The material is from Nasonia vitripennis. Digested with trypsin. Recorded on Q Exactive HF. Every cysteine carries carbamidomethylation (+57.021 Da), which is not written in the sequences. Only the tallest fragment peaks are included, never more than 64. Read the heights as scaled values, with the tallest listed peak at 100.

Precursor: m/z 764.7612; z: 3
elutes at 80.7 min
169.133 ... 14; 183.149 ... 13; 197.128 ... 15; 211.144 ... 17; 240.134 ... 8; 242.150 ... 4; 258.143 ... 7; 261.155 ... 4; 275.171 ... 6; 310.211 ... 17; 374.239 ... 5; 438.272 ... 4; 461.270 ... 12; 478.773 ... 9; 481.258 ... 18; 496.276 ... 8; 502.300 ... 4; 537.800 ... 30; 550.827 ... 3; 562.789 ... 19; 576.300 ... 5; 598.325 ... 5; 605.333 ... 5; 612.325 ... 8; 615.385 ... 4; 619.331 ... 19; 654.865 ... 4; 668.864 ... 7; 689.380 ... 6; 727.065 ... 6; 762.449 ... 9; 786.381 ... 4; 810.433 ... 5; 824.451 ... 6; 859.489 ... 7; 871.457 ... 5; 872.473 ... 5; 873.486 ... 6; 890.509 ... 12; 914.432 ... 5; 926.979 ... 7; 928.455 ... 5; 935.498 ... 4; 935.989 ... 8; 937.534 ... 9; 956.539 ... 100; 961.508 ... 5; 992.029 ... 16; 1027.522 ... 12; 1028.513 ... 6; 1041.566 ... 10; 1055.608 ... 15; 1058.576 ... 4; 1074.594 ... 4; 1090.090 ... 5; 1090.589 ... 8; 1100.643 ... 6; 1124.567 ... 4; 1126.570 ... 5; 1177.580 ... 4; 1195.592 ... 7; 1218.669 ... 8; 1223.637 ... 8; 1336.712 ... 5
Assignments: int PV-CO at 169.133; a2 at 183.149; int PV at 197.128; b2 at 211.144; int IQ at 242.150; y2-NH3 at 258.143; y2 at 275.171; b3 at 310.211; y3 at 374.239; int PVIQ at 438.272; y4 at 461.270; y9^2+ at 478.773; int PGLLD at 496.276; b10^2+ at 537.800; y5 at 576.300; b11^2+ at 619.331; b12^2+ at 668.864; y6 at 689.380; y20^3+ at 727.065; y8 at 859.489; y16^2+ at 871.457; y17-NH3^2+ at 926.979; b9 at 937.534; y9 at 956.539; y18^2+ at 992.029; y19^2+ at 1041.566; y10 at 1055.608; b10 at 1074.594; y20^2+ at 1090.090; y20^2+ isotope at 1090.589; y11 at 1218.669; b12 at 1336.712
Proposed peptide: IPVIQASVEHYVPGLLDSVQK (99%)
PTMs: none
Calculated mass: 2291.2525 Da
Share of listed intensity explained: 66%
Bond coverage: 14 of 20
Organism: Nasonia vitripennis
Measured neutral mass: 2291.262 Da
Stretches of unproven order: I4-Q5, A6-E9, G14-L15, Q20-K21